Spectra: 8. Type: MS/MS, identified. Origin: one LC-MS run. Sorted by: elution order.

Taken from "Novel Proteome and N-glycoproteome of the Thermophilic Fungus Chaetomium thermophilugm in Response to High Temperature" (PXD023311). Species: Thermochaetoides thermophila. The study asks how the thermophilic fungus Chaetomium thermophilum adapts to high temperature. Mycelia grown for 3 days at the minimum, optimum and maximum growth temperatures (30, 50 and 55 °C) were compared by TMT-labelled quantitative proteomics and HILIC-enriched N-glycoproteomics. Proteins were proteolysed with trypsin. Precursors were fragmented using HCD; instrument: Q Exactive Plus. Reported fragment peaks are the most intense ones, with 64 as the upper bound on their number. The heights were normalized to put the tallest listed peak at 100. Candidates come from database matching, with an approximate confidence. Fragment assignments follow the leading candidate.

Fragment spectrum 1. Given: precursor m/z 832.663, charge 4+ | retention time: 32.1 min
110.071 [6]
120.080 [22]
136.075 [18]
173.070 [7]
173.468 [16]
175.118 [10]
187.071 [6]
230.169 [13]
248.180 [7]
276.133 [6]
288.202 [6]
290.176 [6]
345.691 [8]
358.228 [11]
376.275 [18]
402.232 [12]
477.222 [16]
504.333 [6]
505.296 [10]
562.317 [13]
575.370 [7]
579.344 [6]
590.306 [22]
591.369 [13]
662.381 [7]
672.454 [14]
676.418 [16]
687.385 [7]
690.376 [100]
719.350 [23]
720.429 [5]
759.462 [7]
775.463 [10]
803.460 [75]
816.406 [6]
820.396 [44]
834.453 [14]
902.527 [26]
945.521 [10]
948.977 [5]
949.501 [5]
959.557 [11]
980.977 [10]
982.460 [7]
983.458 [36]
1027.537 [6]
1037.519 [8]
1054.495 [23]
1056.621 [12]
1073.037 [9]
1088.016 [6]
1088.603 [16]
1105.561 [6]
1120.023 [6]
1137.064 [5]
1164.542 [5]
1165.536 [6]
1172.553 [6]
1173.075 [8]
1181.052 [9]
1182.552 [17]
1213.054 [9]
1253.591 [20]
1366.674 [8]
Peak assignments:
175.118 y1+
477.222 y4+
590.306 y5+
719.350 y6+
820.396 y7+
983.458 y8+
1054.495 y9+
1182.552 y10+
1253.591 y11+
1366.674 y12+
816.406 y14++
982.460 y17++
1120.023 y19++
1213.054 y21++
358.228 b1+
505.296 b2+
562.317 b3+
690.376 b4+
803.460 b5+
902.527 b6+
959.557 b7+
980.977 b15++
1037.519 b16++
1073.037 b17++
1137.064 b18++
1164.542 y10-H2O+
1165.536 y10-NH3+
1088.016 y19-CH4SO++
1181.052 y21-CH4SO++
662.381 a4+
775.463 a5+
187.071 internal GE
276.133 internal FQ
110.071 imm H
120.080 imm F
136.075 imm Y
230.169 cleaved tag
Peptide: (tmt)-QFGQLVGEFQGM(ox)QHQIAQAYTEIC(cam)AAR as its M+1 isotope [confident]
Calculated monoisotopic mass: 3325.6175 Da | Backbone bonds with an ion: 20 of 26

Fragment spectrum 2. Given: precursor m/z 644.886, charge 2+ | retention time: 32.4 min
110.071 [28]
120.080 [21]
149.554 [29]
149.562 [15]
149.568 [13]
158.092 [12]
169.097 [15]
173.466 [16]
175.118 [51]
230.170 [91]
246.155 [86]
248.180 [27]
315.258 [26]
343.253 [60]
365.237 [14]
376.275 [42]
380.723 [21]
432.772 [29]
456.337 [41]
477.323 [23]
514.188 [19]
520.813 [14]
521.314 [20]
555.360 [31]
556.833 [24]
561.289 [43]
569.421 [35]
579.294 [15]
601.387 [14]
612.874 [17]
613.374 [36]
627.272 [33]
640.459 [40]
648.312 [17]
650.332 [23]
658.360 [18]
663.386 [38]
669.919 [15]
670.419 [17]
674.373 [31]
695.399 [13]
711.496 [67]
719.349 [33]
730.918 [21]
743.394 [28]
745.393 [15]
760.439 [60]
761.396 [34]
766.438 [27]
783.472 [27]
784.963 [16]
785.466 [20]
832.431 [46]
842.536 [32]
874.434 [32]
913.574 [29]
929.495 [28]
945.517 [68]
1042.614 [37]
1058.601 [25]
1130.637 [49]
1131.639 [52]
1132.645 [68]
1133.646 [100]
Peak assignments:
175.118 y1+
246.155 y2+
648.312 y6+
719.349 y7+
832.431 y8+
945.517 y9+
343.253 b1+
456.337 b2+
569.421 b3+
640.459 b4+
711.496 b5+
842.536 b6+
913.574 b7+
1042.614 b8+
158.092 y1-NH3+
315.258 a1+
230.170 cleaved tag
Peptide: (tmt)-LLLAAMAEAR as its M+1 isotope [confident]
Calculated monoisotopic mass: 1286.7583 Da | Backbone bonds with an ion: 9 of 9

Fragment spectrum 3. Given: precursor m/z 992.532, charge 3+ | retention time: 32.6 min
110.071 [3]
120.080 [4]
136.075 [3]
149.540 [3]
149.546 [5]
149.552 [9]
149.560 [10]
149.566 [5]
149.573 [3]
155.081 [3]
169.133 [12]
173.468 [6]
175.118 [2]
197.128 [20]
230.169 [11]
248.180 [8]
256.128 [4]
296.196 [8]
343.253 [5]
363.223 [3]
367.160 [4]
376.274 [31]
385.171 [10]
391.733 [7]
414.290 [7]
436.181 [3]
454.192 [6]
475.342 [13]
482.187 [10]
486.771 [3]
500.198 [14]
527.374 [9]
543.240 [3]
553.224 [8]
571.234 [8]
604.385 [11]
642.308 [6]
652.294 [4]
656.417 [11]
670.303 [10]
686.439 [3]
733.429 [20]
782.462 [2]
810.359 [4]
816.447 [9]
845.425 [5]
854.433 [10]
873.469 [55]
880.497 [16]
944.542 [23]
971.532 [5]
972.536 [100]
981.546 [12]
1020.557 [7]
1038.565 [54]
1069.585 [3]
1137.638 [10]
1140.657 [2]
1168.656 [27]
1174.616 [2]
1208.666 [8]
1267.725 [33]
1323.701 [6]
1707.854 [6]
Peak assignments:
376.274 y1+
475.342 y2+
604.385 y3+
733.429 y4+
880.497 y5+
981.546 y6+
1038.565 y7+
1137.638 y8+
1208.666 y9+
1323.701 y10+
1707.854 y14+
854.433 y14++
343.253 b1+
414.290 b2+
527.374 b3+
656.417 b4+
816.447 b5+
873.469 b6+
972.536 b7+
1069.585 b8+
1168.656 b9+
1267.725 b10+
1020.557 y7-H2O+
845.425 y14-H2O++
944.542 a7+
1140.657 a9+
155.081 internal PG
169.133 internal VP-CO
197.128 internal VP
256.128 internal PGT
296.196 internal VPV
385.171 internal PGTE
500.198 internal PGTED
571.234 internal PGTEDA
120.080 imm F
230.169 cleaved tag
Peptide: (tmt)-LAIEC(cam)GVPVVPGTEDAVGTFEEVK(tmt) as its M+1 isotope [confident]
Calculated monoisotopic mass: 2973.5775 Da | Backbone bonds with an ion: 20 of 23

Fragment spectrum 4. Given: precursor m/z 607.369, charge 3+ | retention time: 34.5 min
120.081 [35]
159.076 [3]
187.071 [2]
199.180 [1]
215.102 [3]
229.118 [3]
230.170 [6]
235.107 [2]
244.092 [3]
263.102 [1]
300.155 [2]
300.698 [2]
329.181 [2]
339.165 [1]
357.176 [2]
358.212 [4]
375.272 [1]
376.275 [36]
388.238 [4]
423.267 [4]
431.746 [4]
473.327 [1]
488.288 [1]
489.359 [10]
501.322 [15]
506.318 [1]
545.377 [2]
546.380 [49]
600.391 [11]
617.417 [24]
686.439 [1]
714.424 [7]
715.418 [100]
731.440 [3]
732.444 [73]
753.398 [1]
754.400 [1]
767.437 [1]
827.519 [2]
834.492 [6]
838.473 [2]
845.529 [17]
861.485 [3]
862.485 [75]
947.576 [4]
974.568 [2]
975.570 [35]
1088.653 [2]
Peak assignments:
376.275 y1+
489.359 y2+
546.380 y3+
617.417 y4+
732.444 y5+
845.529 y6+
423.267 y6++
388.238 b2+
501.322 b3+
600.391 b4+
715.418 b5+
862.485 b6+
975.570 b7+
1088.653 b8+
300.698 y4-NH3++
358.212 y5-NH3++
473.327 a3+
834.492 a6+
947.576 a7+
159.076 internal N(deam)A-CO
187.071 internal N(deam)A
215.102 internal VD
229.118 internal IN(deam)
235.107 internal DF-CO
244.092 internal N(deam)AG
263.102 internal DF
300.155 internal IN(deam)A
357.176 internal IN(deam)AG
120.081 imm F
230.170 cleaved tag
Peptide: (tmt)-SALVDFLIN(deam)AGIK(tmt) [confident]
Calculated monoisotopic mass: 1819.0861 Da | Backbone bonds with an ion: 11 of 12

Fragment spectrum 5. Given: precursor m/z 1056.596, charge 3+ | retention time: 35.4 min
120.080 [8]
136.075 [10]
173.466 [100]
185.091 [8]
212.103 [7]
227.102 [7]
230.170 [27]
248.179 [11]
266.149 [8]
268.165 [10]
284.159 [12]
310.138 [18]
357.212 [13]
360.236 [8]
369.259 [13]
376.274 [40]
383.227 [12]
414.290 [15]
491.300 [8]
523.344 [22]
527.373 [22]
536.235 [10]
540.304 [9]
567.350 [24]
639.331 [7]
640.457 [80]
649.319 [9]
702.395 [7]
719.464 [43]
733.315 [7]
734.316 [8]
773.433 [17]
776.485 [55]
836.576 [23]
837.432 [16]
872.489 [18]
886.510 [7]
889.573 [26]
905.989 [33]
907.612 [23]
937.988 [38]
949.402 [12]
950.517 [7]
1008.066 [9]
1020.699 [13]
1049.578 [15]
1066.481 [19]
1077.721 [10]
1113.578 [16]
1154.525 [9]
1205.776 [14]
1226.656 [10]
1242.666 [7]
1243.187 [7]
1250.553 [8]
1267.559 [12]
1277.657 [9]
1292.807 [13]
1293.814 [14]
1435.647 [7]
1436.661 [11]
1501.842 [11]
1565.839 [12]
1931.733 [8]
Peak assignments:
376.274 y1+
491.300 y2+
837.432 y5+
950.517 y6+
1113.578 y7+
1226.656 y8+
1565.839 y11+
937.988 y14++
414.290 b2+
527.373 b3+
640.457 b4+
836.576 b6+
907.612 b7+
1020.699 b8+
1077.721 b9+
1205.776 b10+
1292.807 b11+
702.395 y4-CH4SO+
773.433 y5-CH4SO+
886.510 y6-CH4SO+
1049.578 y7-CH4SO+
1501.842 y11-CH4SO+
905.989 y14-CH4SO++
268.165 internal PVA
310.138 internal PPD
536.235 internal PPDPE
649.319 internal PPDPEL
136.075 imm Y
230.170 cleaved tag
1293.814 b11+ M+1
Peptide: (tmt)-IALLPVALGQSPPDPELIYLAM(ox)QDK(tmt) as its M+1 isotope [confident]
Calculated monoisotopic mass: 3165.7765 Da | Backbone bonds with an ion: 16 of 24

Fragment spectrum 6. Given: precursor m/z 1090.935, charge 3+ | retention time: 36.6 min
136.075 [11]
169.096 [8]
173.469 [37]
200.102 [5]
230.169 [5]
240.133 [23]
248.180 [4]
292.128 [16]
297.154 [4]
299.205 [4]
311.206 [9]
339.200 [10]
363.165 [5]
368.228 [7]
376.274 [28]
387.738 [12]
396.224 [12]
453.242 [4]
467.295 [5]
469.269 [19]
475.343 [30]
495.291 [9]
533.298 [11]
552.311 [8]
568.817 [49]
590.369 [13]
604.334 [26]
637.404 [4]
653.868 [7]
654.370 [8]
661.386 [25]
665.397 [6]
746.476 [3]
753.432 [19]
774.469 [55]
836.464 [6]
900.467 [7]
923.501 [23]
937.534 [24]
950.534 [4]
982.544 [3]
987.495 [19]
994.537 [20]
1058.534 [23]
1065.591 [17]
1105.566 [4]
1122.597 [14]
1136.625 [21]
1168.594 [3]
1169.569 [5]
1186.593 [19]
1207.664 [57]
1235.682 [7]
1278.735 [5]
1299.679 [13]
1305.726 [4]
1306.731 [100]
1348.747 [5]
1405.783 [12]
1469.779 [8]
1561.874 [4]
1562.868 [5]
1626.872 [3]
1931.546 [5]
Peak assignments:
376.274 y1+
475.343 y2+
590.369 y3+
753.432 y4+
900.467 y5+
987.495 y6+
1058.534 y7+
1186.593 y8+
1299.679 y9+
1469.779 y11+
982.544 y17++
661.386 b4+
774.469 b5+
937.534 b6+
1065.591 b7+
1136.625 b8+
1207.664 b9+
1306.731 b10+
836.464 y5-CH4SO+
923.501 y6-CH4SO+
994.537 y7-CH4SO+
1122.597 y8-CH4SO+
1168.594 y8-H2O+
1169.569 y8-NH3+
1235.682 y9-CH4SO+
1405.783 y11-CH4SO+
1561.874 y13-CH4SO+
950.534 y17-CH4SO++
746.476 a5+
1278.735 a10+
169.096 internal PA
200.102 internal QA
240.133 internal PAA
292.128 internal YQ
339.200 internal AAVP
363.165 internal YQA
396.224 internal PAAVG
495.291 internal PAAVGV
136.075 imm Y
230.169 cleaved tag
1562.868 y13-CH4SO+ M+1
Peptide: (tmt)-GLNFIYQAAVPAAVGVGLLQASM(ox)YDVK(tmt) as its M+1 isotope [confident]
Calculated monoisotopic mass: 3268.7936 Da | Backbone bonds with an ion: 17 of 26

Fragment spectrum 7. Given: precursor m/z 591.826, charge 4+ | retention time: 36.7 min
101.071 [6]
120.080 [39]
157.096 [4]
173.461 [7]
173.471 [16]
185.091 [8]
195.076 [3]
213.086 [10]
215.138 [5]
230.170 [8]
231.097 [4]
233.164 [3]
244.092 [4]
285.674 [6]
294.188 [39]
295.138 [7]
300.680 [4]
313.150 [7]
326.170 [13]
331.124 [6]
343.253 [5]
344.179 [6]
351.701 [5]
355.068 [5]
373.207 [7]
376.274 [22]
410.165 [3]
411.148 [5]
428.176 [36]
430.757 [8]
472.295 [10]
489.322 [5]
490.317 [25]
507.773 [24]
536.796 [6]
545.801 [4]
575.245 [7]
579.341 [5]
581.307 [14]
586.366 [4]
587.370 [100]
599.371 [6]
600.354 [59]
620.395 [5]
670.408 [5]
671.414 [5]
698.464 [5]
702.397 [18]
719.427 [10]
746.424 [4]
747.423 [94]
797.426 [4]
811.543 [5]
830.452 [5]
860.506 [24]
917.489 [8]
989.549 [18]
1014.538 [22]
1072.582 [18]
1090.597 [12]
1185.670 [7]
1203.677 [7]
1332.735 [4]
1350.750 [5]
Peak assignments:
376.274 y1+
490.317 y2+
587.370 y3+
294.188 y3++
702.397 y4+
351.701 y4++
830.452 y5+
917.489 y6+
1014.538 y7+
507.773 y7++
581.307 y8++
343.253 b1+
472.295 b2+
600.354 b3+
747.423 b4+
860.506 b5+
989.549 b6+
1090.597 b7+
1203.677 b8+
1350.750 b9+
285.674 y3-NH3++
1072.582 b7-H2O+
1185.670 b8-H2O+
1332.735 b9-H2O+
719.427 a4+
157.096 internal PS-CO
185.091 internal PS
213.086 internal DP
215.138 internal TL
231.097 internal ET
244.092 internal QD
295.138 internal PSQ-H2O
313.150 internal PSQ
326.170 internal IET-H2O
331.124 internal SQD
344.179 internal IET
428.176 internal PSQD
101.071 imm Q
120.080 imm F
230.170 cleaved tag
Peptide: (tmt)-IEQFIETLFPSQDPNK(tmt) [confident]
Calculated monoisotopic mass: 2363.2779 Da | Backbone bonds with an ion: 15 of 15

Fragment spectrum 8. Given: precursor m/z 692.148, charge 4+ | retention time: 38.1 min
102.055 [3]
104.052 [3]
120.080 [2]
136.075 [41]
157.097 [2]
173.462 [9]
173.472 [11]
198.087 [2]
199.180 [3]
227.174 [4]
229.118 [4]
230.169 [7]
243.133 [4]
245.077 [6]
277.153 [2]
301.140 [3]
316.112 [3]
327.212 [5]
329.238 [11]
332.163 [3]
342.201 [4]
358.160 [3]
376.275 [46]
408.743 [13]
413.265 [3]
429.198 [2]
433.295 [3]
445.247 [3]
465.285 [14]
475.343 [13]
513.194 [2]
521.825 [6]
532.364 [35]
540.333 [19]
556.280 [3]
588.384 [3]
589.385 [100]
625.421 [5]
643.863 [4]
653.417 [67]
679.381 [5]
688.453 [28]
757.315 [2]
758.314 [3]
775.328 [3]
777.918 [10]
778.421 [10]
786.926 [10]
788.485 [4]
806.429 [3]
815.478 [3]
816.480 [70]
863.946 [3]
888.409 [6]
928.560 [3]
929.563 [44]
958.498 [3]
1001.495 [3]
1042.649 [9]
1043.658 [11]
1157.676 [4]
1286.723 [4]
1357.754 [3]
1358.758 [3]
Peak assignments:
376.275 y1+
475.343 y2+
532.364 y3+
589.385 y4+
688.453 y5+
1043.658 y8+
329.238 b1+
540.333 b3+
653.417 b4+
816.480 b5+
929.563 b6+
1042.649 b7+
1157.676 b8+
1286.723 b9+
1357.754 b10+
625.421 a4+
788.485 a5+
157.097 internal VG
199.180 internal II-CO
227.174 internal II
229.118 internal ID
243.133 internal LE
245.077 internal DE
277.153 internal LY
316.112 internal DEA
342.201 internal IID
358.160 internal IDE
429.198 internal IDEA
102.055 imm E
104.052 imm M
136.075 imm Y
230.169 cleaved tag
1358.758 b10+ M+1
Peptide: (tmt)-VPNLYIIDEAQSM(ox)LLEVGGVK(tmt) as its M+3 isotope [fairly confident]
Calculated monoisotopic mass: 2761.5341 Da | Backbone bonds with an ion: 15 of 20